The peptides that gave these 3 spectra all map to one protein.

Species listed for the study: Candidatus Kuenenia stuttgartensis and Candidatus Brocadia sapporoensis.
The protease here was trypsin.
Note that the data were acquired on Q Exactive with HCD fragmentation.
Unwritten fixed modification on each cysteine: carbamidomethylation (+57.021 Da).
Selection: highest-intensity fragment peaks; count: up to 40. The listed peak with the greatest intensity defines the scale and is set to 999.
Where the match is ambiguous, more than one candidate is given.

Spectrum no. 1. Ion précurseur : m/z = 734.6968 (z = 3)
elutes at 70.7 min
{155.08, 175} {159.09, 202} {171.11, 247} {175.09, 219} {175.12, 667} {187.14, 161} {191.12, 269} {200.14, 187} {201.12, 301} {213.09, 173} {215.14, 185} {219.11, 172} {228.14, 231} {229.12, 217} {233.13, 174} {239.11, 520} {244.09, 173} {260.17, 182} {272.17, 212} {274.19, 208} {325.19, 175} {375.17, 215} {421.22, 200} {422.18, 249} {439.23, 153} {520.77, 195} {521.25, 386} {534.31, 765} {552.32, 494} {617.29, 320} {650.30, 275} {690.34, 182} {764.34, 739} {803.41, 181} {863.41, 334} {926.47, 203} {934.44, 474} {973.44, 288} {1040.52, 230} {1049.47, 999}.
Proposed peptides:
* HTISLPYNNIDAVNEVCSR (99%)
Marked peaks:
{155.08, 175}[?] {159.09, 202}[?] {171.11, 247}[internal-AV] {175.09, 219}[?] {175.12, 667}[y(1)] {187.14, 161}[internal-TI-28] {191.12, 269}[?] {200.14, 187}[internal-NI-28] {201.12, 301}[internal-IS] {213.09, 173}[?] {215.14, 185}[internal-TI] {219.11, 172}[?] {228.14, 231}[internal-NI] {229.12, 217}[internal-ID] {233.13, 174}[?] {239.11, 520}[b(2)] {244.09, 173}[internal-NE] {260.17, 182}[?] {272.17, 212}[?] {274.19, 208}[?] {325.19, 175}[b(6)^2] {375.17, 215}[internal-PYN] {421.22, 200}[b(4)-18] {422.18, 249}[y(3)] {439.23, 153}[b(4)] {520.77, 195}[b(9)^2] {521.25, 386}[y(4)] {534.31, 765}[b(5)-18] {552.32, 494}[b(5)] {617.29, 320}[?] {650.30, 275}[y(5)] {690.34, 182}[?] {764.34, 739}[y(6)] {803.41, 181}[?] {863.41, 334}[y(7)] {926.47, 203}[b(8)] {934.44, 474}[y(8)] {973.44, 288}[?] {1040.52, 230}[b(9)] {1049.47, 999}[y(9)].

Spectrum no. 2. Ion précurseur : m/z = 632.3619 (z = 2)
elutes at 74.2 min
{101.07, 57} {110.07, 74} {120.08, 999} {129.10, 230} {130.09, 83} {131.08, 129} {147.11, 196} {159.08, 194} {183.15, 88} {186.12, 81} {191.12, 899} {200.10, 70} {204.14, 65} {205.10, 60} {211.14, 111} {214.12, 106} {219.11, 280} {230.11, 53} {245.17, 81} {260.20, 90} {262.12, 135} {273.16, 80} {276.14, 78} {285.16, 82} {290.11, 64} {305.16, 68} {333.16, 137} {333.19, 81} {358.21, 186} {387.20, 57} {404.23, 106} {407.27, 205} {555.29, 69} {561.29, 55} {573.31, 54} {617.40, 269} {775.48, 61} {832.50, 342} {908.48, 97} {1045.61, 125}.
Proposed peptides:
* AFGGVGGTPIFIK (99%)
Marked peaks:
{101.07, 57}[?] {110.07, 74}[?] {120.08, 999}[immonium F] {129.10, 230}[y(1)-18] {130.09, 83}[y(1)-17] {131.08, 129}[internal-GT-28] {147.11, 196}[y(1)] {159.08, 194}[internal-GT] {183.15, 88}[internal-PI-28] {186.12, 81}[?] {191.12, 899}[a(2)] {200.10, 70}[?] {204.14, 65}[?] {205.10, 60}[internal-FG] {211.14, 111}[internal-PI] {214.12, 106}[internal-GGV] {219.11, 280}[b(2)] {230.11, 53}[?] {245.17, 81}[?] {260.20, 90}[y(2)] {262.12, 135}[internal-FGG] {273.16, 80}[?] {276.14, 78}[b(3)] {285.16, 82}[?] {290.11, 64}[?] {305.16, 68}[a(4)] {333.16, 137}[b(4)] {333.19, 81}[?] {358.21, 186}[internal-PIF] {387.20, 57}[?] {404.23, 106}[?] {407.27, 205}[y(3)] {555.29, 69}[?] {561.29, 55}[?] {573.31, 54}[?] {617.40, 269}[y(5)] {775.48, 61}[y(7)] {832.50, 342}[y(8)] {908.48, 97}[?] {1045.61, 125}[y(11)].

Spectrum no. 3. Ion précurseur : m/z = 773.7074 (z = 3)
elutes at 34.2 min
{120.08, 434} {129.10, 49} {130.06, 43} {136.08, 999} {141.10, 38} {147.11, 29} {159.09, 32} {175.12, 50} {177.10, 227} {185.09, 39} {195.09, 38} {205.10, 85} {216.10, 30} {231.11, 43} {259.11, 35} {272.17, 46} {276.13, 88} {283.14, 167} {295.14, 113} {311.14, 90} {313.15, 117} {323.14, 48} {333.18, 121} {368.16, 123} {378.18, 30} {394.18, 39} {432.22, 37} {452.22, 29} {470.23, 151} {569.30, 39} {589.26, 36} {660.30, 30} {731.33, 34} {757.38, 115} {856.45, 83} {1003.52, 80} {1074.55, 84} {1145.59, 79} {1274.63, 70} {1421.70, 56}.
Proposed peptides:
* GFYFAPSQFEAAFVSTVHGEK (99%)
Marked peaks:
{120.08, 434}[immonium F] {129.10, 49}[y(1)-18] {130.06, 43}[?] {136.08, 999}[immonium Y] {141.10, 38}[?] {147.11, 29}[y(1)] {159.09, 32}[?] {175.12, 50}[?] {177.10, 227}[a(2)] {185.09, 39}[internal-PS] {195.09, 38}[internal-HG] {205.10, 85}[b(2)] {216.10, 30}[internal-SQ] {231.11, 43}[?] {259.11, 35}[?] {272.17, 46}[?] {276.13, 88}[internal-QF] {283.14, 167}[internal-FY-28] {295.14, 113}[internal-PSQ-18] {311.14, 90}[internal-FY] {313.15, 117}[internal-PSQ] {323.14, 48}[?] {333.18, 121}[y(3)] {368.16, 123}[b(3)] {378.18, 30}[?] {394.18, 39}[?] {432.22, 37}[?] {452.22, 29}[y(4)-18] {470.23, 151}[y(4)] {569.30, 39}[y(5)] {589.26, 36}[internal-PSQFE] {660.30, 30}[internal-PSQFEA] {731.33, 34}[?] {757.38, 115}[y(7)] {856.45, 83}[y(8)] {1003.52, 80}[y(9)] {1074.55, 84}[y(10)] {1145.59, 79}[y(11)] {1274.63, 70}[y(12)] {1421.70, 56}[y(13)].

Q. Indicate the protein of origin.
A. Glutamate-1-semialdehyde 2,1-aminomutase (hemL, Q1Q3G1, Kuenenia stuttgartiensis).

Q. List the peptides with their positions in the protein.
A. AFGGVGGTPIFIK (54-66), HTISLPYNNIDAVNEVCSR (204-222), GFYFAPSQFEAAFVSTVHGEK (418-438).

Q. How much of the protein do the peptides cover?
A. Coverage by residue: 53 of 454 (12%).